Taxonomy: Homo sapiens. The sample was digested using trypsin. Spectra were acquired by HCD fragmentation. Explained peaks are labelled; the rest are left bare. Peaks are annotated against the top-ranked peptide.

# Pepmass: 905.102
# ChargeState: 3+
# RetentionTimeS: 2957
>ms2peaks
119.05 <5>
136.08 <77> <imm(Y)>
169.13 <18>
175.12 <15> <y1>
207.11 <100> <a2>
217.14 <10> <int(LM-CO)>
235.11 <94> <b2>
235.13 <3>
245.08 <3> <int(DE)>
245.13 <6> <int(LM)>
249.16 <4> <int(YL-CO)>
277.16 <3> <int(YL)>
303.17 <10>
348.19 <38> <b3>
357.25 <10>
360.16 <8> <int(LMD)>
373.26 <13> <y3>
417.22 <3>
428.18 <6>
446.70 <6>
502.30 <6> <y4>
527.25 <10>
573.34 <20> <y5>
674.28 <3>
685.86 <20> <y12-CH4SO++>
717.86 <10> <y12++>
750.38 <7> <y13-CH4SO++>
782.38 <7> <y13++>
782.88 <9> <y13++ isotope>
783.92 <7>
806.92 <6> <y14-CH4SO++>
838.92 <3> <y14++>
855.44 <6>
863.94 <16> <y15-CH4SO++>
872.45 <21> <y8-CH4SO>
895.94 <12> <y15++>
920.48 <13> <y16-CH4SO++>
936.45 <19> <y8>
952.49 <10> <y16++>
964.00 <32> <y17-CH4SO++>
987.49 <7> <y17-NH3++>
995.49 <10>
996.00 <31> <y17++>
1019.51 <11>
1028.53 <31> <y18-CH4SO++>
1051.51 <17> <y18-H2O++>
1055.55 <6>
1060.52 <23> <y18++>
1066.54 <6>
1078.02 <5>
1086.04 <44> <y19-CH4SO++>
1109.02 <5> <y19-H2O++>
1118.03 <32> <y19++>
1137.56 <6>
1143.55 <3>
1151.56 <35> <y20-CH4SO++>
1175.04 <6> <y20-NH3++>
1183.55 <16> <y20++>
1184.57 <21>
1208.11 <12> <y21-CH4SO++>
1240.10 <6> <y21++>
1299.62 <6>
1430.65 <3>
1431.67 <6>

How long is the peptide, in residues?
23 amino acid residues.

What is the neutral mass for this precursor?
Take the m/z, subtract 1.00728, multiply what remains by 3, and you get 2712.284 Da.

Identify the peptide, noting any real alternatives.
AYLMDESLNLENRLDSM[Oxidation]EAEVVR 99%